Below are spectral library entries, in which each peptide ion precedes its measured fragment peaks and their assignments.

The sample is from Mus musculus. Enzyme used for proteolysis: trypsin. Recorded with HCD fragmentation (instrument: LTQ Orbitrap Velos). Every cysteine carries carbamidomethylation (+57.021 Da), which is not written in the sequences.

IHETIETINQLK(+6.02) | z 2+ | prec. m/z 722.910
101.072	7	imm Q
103.022	4	?
110.072	57	imm H
120.081	7	?
129.103	12	?
130.087	4	?
134.993	6	?
135.122	21	y_1-18
136.076	4	?
136.107	15	y_1-17
141.102	4	?
147.113	5	?
150.988	5	?
153.133	15	y_1
166.062	52	?
175.119	19	?
178.054	6	?
178.134	4	?
187.143	4	internal-TI-28
192.015	4	?
201.124	5	?
210.025	17	?
215.139	4	internal-TI
223.156	22	a_2
231.096	5	internal-ET
234.124	29	?
243.109	12	internal-NQ
251.151	100	b_2
266.217	15	y_2
267.109	28	internal-HE
298.177	5	?
339.167	12	?
377.250	7	y_3-17
380.196	25	b_3
404.779	4	?
463.231	6	b_4-18
481.242	5	b_4
491.292	5	y_4-17
508.319	14	y_4
556.265	4	?
592.307	5	?
621.408	5	y_5
666.365	26	y_11^2
704.872	5	?
851.485	15	y_7
964.570	14	y_8
1065.622	19	y_9
1176.650	6	y_10-18
1194.663	36	y_10
Estimated confidence: 99%

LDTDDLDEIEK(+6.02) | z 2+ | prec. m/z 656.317
110.072	7	?
120.081	19	?
129.103	10	?
134.993	31	?
135.123	39	y_1-18
136.076	8	?
136.107	8	y_1-17
153.133	37	y_1
157.134	12	?
158.092	9	?
160.042	7	?
171.077	9	?
175.119	47	?
178.054	25	?
183.113	73	?
187.072	7	?
189.088	25	internal-DT-28
199.072	9	internal-DT-18
201.124	99	a_2
207.114	7	?
210.026	20	?
217.082	30	internal-DT
221.129	7	?
229.118	100	b_2
235.108	9	?
245.077	21	internal-DE
246.155	7	?
249.124	10	?
264.165	44	y_2-18
282.176	33	y_2
305.162	35	?
314.098	9	internal-DTD-18
318.146	8	?
330.166	7	b_3
332.110	23	internal-DTD
336.157	22	?
344.147	11	internal-DDL
358.162	22	internal-LDE
395.262	26	y_3
406.209	24	?
427.184	7	b_4-18
429.131	8	?
445.192	11	b_4
473.190	9	internal-DLDE
506.292	18	y_4-18
524.304	49	y_4
534.338	6	?
542.203	10	?
560.219	10	b_5
586.276	7	?
588.213	8	?
590.774	10	y_10-18^2
613.313	7	?
639.330	56	y_5
640.320	21	?
689.263	11	?
752.414	45	y_6
753.428	7	?
867.442	59	y_7
982.462	31	y_8
1083.519	60	y_9
1180.525	19	y_10-18
1198.531	39	?
1199.550	8	?
Estimated confidence: 99%

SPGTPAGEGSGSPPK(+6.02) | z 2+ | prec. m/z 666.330
110.072	19	?
115.022	9	?
126.095	2	?
129.103	2	?
131.082	2	?
134.994	39	?
135.123	2	y_1-18
141.102	3	?
149.045	8	?
155.082	2	?
157.097	16	a_2
159.076	2	?
160.043	37	?
166.966	26	?
167.055	11	?
167.094	3	?
168.961	3	?
169.098	2	?
178.053	6	?
185.093	11	b_2
192.015	41	?
195.088	7	?
221.085	2	?
224.103	8	b_3-18
225.043	11	?
228.135	2	?
238.119	3	internal-PGT-18
239.095	14	?
242.114	17	b_3
250.186	13	y_2
256.128	3	internal-PGT
281.049	2	?
285.009	14	?
297.156	6	?
298.139	15	?
299.062	7	?
315.166	8	a_4
325.151	13	b_4-18
328.017	41	?
329.229	2	y_3-18
330.012	5	?
339.901	2	?
341.018	18	?
343.163	17	b_4
344.011	2	?
347.238	33	y_3
355.070	24	?
359.028	100	?
418.997	3	?
429.090	12	?
495.255	12	y_11^2
622.817	2	y_14^2
625.259	3	?
635.346	3	y_7
643.263	6	?
648.309	2	?
648.819	3	?
668.378	2	?
821.408	9	y_9
892.441	7	y_10
971.488	3	y_11-18
989.501	53	y_11
991.493	5	?
1147.563	6	y_13
Estimated confidence: 99%